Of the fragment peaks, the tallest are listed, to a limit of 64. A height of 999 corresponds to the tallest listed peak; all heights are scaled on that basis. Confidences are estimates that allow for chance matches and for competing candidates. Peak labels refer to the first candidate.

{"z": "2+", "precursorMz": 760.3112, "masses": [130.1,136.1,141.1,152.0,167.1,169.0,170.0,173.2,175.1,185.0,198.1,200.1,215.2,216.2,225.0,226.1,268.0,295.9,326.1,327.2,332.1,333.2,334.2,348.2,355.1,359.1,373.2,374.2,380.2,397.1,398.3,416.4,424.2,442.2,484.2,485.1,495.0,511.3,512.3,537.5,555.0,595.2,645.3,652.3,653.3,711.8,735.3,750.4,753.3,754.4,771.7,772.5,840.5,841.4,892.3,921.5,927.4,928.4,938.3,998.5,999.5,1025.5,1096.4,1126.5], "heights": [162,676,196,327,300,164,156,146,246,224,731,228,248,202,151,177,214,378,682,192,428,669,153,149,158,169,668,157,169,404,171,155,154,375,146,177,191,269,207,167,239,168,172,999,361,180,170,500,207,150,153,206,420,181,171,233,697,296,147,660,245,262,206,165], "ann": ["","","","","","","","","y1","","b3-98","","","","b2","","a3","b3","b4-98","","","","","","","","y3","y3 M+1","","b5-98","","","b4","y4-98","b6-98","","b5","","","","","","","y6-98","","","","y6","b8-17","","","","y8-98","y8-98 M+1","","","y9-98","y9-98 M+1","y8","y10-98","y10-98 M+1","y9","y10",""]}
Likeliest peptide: S[Phospho]GAQASSTPLS[Phospho]PTR (high)
Modifications: phosphorylation on S1 and phosphorylation on S11
Molecular formula: C55H96N18O28P2
Monoisotopic mass: 1518.6117 Da
Precursor error: -2.5 ppm
Cleavages seen: 8 of 13
Protein: Prelamin-A/C (Lmna, P48678)
Species: Mus musculus
Measured neutral mass: 1518.608 Da

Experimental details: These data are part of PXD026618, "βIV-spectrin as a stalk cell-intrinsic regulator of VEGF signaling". The sample is from Mus musculus. Sample conditions: material: endothelial cells; extract: phosphopeptide enrichment, TiO2. MS instrument: Orbitrap Fusion Lumos. Expect fragment mass errors of up to 0.5 m/z.